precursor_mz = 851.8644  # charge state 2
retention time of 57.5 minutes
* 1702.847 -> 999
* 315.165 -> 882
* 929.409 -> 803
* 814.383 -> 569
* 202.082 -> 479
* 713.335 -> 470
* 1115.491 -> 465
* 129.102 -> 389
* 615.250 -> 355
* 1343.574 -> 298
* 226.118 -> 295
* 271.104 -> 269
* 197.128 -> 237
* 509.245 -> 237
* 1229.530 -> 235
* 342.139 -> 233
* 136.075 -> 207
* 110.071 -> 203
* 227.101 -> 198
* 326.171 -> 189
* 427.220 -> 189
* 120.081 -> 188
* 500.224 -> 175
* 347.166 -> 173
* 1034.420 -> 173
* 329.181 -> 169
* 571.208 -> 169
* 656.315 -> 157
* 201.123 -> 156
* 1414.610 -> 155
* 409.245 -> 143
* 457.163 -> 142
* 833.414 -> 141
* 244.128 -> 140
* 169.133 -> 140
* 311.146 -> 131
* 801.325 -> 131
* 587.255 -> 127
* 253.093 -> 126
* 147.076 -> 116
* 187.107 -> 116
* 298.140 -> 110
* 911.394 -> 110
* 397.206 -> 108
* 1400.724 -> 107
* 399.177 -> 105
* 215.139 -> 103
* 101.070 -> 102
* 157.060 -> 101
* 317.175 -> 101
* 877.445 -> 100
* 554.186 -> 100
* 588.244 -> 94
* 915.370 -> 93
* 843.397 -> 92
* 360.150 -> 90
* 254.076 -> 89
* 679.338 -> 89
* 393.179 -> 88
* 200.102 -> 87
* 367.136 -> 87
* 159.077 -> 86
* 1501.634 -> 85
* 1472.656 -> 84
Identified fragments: 315.165: y3 | 509.245: y5 | 656.315: y6 | 713.335: y7 | 814.383: y8 | 929.409: y9 | 1115.491: y10 | 1229.530: y11 | 1343.574: y12 | 1414.610: y13 | 1501.634: y14 | 202.082: b2 | 360.150: b4 | 200.102: y2-H2O | 298.140: y3-NH3 | 399.177: y8-NH3++ | 911.394: y9-H2O | 271.104: b3-H2O | 342.139: b4-H2O | 457.163: b5-NH3 | 571.208: b6-NH3 | 159.077: SA internal | 226.118: PQ internal | 101.070: imm(Q) | 110.071: imm(H) | 120.081: imm(F)
Possible sequences:
1. NSSANNWDTGFGHPQA - 99%
Error: +0.6 ppm
Protein's organism: Mus musculus
Residues the ladder does not order: N1-S2, G12-H13, P14-A16

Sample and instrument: This one is from Mus musculus. Protease: none. Analysis was carried out on Q Exactive.